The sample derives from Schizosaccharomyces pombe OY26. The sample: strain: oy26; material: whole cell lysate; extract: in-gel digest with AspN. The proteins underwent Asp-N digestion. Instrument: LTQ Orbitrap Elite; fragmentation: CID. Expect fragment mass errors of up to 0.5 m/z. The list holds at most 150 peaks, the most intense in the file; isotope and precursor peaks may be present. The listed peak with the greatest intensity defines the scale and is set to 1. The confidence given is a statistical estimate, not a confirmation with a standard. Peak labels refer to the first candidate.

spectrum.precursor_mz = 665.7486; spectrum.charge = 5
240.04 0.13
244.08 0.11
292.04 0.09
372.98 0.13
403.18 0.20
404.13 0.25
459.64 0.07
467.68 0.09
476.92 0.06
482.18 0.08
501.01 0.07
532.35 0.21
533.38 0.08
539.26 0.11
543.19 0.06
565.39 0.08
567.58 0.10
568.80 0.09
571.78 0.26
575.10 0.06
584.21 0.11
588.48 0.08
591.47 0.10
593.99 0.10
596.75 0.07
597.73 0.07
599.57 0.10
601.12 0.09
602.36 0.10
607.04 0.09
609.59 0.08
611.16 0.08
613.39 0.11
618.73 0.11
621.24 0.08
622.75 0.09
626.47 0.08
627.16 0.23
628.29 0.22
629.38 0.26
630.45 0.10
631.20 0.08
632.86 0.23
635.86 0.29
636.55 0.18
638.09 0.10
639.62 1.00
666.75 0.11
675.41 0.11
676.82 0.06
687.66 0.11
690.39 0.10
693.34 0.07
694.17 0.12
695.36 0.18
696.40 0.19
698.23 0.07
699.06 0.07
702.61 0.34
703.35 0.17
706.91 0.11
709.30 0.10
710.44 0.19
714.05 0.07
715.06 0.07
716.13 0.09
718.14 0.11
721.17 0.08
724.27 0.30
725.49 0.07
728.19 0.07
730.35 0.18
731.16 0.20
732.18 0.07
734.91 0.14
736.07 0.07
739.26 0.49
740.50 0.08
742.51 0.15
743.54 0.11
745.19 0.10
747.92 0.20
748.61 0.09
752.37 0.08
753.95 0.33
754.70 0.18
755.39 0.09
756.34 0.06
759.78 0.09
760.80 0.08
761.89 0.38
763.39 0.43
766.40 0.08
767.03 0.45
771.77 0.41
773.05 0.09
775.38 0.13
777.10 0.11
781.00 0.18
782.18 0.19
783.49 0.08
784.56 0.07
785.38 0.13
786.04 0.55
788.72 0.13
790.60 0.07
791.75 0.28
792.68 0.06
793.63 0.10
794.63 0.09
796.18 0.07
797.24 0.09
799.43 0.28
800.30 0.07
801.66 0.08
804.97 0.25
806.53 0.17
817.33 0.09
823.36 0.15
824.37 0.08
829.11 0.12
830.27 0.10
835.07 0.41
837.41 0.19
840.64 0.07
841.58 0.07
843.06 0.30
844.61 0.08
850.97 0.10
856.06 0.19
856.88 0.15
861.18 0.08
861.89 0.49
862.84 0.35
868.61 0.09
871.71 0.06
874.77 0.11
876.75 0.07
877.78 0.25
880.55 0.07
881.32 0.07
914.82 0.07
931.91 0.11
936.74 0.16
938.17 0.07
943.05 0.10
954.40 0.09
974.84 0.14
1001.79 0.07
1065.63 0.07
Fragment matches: b2 = 244.08; y3 = 404.13; y4 = 532.35; y4 iso1 = 533.38; b5 = 629.38; b5 iso1 = 630.45; y5 = 695.36; b6 = 742.51; y18+++ = 761.89; b7 = 799.43; b7 iso1 = 800.30; y6 = 823.36; y6 iso1 = 824.37; b21+++ = 835.07; y21+++ = 861.89; y8 = 1065.63
Candidate peptides:
1. DQEKQIGNENYKKRNFPVAIEQYKKAW | confident
Formula: C150H230N42O44 | Calculated monoisotopic mass: 3323.7051 Da | Matched intensity: 15% | Bond coverage: 10 of 26 | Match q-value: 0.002 | From protein: Heat shock protein sti1 homolog (sti1, Q9USI5) | Location: 266-292 | Species: Schizosaccharomyces pombe | Order not fixed by the main ion series: D1-Q2, E3-Q5, N8-E9, N10-A19, I20-E21, K25-W27